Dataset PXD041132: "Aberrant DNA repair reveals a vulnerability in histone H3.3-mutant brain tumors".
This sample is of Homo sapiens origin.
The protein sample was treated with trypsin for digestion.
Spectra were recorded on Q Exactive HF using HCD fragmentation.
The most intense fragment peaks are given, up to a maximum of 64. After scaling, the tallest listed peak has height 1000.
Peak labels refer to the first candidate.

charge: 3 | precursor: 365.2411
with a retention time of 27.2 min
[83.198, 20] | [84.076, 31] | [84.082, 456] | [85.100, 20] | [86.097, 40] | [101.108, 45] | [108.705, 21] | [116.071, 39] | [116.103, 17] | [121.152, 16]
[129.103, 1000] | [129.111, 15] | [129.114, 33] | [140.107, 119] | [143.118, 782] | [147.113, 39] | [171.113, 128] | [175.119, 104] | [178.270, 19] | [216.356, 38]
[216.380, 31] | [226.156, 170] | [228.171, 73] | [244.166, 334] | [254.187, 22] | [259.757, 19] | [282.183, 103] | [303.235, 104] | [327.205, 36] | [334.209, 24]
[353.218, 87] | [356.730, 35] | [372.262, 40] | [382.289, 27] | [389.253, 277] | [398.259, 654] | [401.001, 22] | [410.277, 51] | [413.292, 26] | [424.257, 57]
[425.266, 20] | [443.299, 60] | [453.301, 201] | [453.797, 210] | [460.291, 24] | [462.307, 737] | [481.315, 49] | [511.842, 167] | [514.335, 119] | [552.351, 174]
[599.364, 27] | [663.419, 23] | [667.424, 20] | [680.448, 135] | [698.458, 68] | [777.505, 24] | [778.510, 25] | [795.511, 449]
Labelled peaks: 147.113 y1; 244.166 y2; 372.262 y3; 443.299 y4; 514.335 y5; 698.458 y6; 795.511 y7; 398.259 y7++; 462.307 y8++; 511.842 y9++; 171.113 b2; 129.103 y1-H2O; 226.156 y2-H2O; 453.797 y8-NH3++; 282.183 b3-NH3; 353.218 b7-NH3++; 143.118 a2; 228.171 int(VK); 327.205 int(K[Propionyl]AA); 410.277 int(KPK[Propionyl]); 424.257 int(PK[Propionyl]AA); 481.315 int(KPK[Propionyl]A); 552.351 int(PK[Propionyl]AAK); 84.082 immonium K-NH3; 101.108 immonium K
Rank 1: AVKPK[Propionyl]AAKPK (confidence 90%)
Monoisotopic mass: 1092.7019 Da | Mass error: -0.4 ppm | Backbone bonds with an ion: 9 of 9 | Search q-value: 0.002 | Order taken from the database: none